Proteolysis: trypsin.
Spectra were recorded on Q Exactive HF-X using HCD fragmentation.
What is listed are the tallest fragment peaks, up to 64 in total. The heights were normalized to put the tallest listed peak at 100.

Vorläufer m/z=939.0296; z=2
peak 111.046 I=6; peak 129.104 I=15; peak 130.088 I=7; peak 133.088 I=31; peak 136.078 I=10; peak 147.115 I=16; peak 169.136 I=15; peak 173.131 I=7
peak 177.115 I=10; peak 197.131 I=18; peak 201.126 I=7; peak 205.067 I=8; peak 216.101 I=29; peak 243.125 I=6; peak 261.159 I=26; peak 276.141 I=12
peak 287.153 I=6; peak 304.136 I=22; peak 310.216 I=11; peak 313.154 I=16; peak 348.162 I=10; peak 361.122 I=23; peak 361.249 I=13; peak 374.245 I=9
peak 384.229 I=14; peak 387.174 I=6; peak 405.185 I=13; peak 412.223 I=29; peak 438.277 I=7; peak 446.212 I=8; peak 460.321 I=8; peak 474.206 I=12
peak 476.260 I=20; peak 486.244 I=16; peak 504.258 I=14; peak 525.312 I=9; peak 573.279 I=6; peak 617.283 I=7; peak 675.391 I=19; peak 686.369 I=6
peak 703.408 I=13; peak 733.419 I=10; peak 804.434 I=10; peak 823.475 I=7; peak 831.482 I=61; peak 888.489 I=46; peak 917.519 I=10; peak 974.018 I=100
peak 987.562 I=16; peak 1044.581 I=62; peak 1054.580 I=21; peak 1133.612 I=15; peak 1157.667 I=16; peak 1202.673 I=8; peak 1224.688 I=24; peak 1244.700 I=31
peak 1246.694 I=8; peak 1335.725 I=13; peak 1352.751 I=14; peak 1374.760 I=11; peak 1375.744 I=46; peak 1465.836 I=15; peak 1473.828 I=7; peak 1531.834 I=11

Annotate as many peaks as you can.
[(147.115, "y1 +K"), (261.159, "y2 +N"), (374.245, "y3 +I"), (675.391, "y6 +GPF"), (804.434, "y7 +E"), (917.519, "y8 +L"), (1054.580, "y9 +H"), (1224.688, "y11 +GI"), (1352.751, "y12 +Q"), (1465.836, "y13 +I"), (733.419, "y13^2"), (831.482, "y15^2 +PV"), (216.101, "b2 +TN"), (313.154, "b3 +P"), (412.223, "b4 +V"), (525.312, "b5 +I"), (823.475, "b8 +QGI"), (1202.673, "b11 +HLE"), (129.104, "y1-H2O"), (130.088, "y1-NH3"), (1335.725, "y12-NH3"), (384.229, "a4"), (310.216, "internal PVI"), (438.277, "internal PVIQ")]

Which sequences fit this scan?
#1 TNPVIQGIHLEGPFINK (0.99)
Another precursor seems to contribute: SIM(ox)GVMSLGVGQGADVTIK, charge 2, m/z 939.99; its peaks: b2 201.126, b3 348.162, y3 361.249, b4 405.185, y4 460.321, b5 504.258, y7 703.408, y9 888.489, y10 987.562, y11 1044.581, y12 1157.667, y13 1244.700, y14 1375.744, y16 1531.834